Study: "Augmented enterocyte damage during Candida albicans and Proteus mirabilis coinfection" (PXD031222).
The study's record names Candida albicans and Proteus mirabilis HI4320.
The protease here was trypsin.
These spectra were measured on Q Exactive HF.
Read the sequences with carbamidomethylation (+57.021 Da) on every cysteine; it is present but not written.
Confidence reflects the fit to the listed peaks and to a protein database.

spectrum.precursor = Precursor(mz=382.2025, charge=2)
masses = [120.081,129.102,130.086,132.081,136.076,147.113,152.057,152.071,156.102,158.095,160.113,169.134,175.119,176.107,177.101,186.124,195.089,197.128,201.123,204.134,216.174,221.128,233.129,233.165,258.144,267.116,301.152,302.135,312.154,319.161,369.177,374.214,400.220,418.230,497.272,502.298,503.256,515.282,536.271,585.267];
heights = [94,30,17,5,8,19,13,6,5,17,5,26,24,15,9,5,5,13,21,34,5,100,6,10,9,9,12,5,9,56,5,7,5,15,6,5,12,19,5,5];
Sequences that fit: {"TFPVN(deam)GK": 0.99}
Elemental formula: C35H54N8O11
Monoisotopic mass: 762.3912 Da
Bonds covered: 5 of 6
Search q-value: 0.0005
Protein match: Xaa-Pro aminopeptidase (pepP, B4F0P2)
Precursor neutral mass: 762.390 Da
Peak labels:
| m/z | ion |
|---|---|
| 147.11 | y1+ |
| 204.13 | y2+ |
| 319.16 | y3+ |
| 418.23 | y4+ |
| 515.28 | y5+ |
| 258.14 | y5++ |
| 129.10 | y1-H2O+ |
| 130.09 | y1-NH3+ |
| 186.12 | y2-H2O+ |
| 301.15 | y3-H2O+ |
| 302.14 | y3-NH3+ |
| 400.22 | y4-H2O+ |
| 221.13 | a2+ |
| 169.13 | int PV-CO |
| 197.13 | int PV |
| 312.15 | int PVN(deam) |
| 369.18 | int PVN(deam)G |
| 120.08 | Imm-F |